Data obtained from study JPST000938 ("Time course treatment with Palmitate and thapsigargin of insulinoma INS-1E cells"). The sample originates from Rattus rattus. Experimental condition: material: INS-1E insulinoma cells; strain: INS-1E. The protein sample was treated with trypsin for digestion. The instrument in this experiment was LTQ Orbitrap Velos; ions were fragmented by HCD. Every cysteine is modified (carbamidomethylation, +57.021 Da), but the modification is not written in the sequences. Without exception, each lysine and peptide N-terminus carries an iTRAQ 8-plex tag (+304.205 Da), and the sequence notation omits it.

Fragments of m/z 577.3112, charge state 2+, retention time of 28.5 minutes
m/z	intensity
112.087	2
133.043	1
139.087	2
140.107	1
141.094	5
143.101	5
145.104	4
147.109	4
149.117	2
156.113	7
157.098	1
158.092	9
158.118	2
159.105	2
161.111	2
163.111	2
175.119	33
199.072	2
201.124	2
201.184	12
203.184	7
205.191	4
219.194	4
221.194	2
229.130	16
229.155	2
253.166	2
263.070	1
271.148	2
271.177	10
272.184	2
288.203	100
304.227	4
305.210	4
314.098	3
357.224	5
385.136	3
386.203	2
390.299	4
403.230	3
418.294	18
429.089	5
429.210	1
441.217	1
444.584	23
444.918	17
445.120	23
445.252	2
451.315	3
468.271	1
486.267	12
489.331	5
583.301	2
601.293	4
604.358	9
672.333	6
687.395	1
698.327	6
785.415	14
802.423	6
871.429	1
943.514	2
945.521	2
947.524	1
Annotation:
175.119 → y1+ +R
288.203 → y2+ +L
403.230 → y3+ +D
418.294 → b1+ +L
489.331 → b2+ +A
604.358 → b3+ +D
158.092 → y1-NH3+
271.177 → y2-NH3+
386.203 → y3-NH3+
486.267 → y4-CH4SO+
601.293 → y5-CH4SO+
672.333 → y6-CH4SO+
687.395 → b4-CH4SO+
802.423 → b5-CH4SO+
390.299 → a1+
263.070 → internal-DM[Oxidation]
112.087 → imm R-NH3
305.210 → cleaved tag
272.184 → y2-NH3+ isotope
Interpretation: LADM[Oxidation]DLR
Posterior probability: 99%
Alternatives: none close
Molecular formula: C41[13C]7H84N13[15N]O16S
Precursor mass error: -3.2 ppm
Protein: TNF receptor-associated factor (Traf3, A0A0G2K7X2)
Location: 441-447
Neutral mass: 1152.608 Da
Residues the ladder does not order: none